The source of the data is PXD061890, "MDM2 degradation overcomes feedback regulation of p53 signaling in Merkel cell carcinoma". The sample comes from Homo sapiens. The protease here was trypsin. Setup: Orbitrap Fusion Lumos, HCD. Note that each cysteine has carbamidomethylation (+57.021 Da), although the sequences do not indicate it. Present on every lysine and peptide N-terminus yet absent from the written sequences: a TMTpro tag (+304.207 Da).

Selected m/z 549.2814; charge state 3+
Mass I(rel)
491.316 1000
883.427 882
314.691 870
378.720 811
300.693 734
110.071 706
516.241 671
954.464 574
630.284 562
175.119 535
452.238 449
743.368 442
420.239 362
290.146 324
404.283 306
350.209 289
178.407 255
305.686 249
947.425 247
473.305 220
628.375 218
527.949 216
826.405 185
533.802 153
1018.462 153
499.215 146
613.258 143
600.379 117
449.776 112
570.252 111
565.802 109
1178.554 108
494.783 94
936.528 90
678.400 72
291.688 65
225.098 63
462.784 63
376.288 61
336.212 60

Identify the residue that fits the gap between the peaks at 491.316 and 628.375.
Difference 137.059, in line with histidine (H) (residue mass 137.059).

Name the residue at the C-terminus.
R (arginine).

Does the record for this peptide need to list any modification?
Yes - oxidation on M6.

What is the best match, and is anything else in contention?
VSHAGM[Oxidation]INPEDR, 99%

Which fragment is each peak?
175.119,y1
290.146,y2
516.241,y4
630.284,y5
743.368,y6
947.425,y8
1018.462,y9
404.283,b1
491.316,b2
628.375,b3
314.691,b3^2
350.209,b4^2
378.720,b5^2
452.238,b6^2
565.802,b8^2
499.215,y4-NH3
613.258,y5-NH3
826.405,y7-CH4SO
883.427,y8-CH4SO
954.464,y9-CH4SO
1178.554,y11-CH4SO
473.305,b2-H2O
305.686,b3-H2O^2
376.288,a1
600.379,a3
527.949,precursor-CH4SO^3
225.098,SH internal
110.071,imm(H)

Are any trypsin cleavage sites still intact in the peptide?
No site was missed.